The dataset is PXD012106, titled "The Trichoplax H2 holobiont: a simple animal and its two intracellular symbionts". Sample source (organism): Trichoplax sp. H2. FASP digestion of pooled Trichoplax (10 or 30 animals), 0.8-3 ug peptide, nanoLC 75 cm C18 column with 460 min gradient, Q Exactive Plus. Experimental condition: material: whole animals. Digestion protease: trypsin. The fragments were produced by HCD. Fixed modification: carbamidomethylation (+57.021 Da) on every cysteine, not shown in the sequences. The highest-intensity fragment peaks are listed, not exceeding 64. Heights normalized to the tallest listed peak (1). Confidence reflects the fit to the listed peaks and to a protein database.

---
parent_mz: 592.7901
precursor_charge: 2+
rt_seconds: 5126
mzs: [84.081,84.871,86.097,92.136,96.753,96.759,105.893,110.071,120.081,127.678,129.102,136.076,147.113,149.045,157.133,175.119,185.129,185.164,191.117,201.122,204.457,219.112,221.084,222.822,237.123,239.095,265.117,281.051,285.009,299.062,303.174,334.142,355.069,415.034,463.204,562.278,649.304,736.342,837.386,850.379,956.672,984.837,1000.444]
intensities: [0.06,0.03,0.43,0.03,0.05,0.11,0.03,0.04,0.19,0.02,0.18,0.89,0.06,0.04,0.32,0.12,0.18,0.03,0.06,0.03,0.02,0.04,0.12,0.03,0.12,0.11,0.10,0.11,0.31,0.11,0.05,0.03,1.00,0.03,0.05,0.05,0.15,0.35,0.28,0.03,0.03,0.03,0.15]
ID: LAYTSSVCGAR
Posterior probability: 99%
Lower-ranked matches: n/a
Modified residues: only the fixed ones | Formula: C49H81N15O17S | Precursor error: +0.1 ppm | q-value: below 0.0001 | Measured neutral mass: 1183.566 Da
Annotated peaks:
* 86.097 = imm. L/I
* 136.076 = imm. Y
* 157.133 = a2
* 175.119 = y1
* 185.129 = b2
* 237.123 = YT-28 internal
* 265.117 = YT internal
* 303.174 = y3
* 463.204 = y4
* 562.278 = y5
* 649.304 = y6
* 736.342 = y7
* 837.386 = y8
* 1000.444 = y9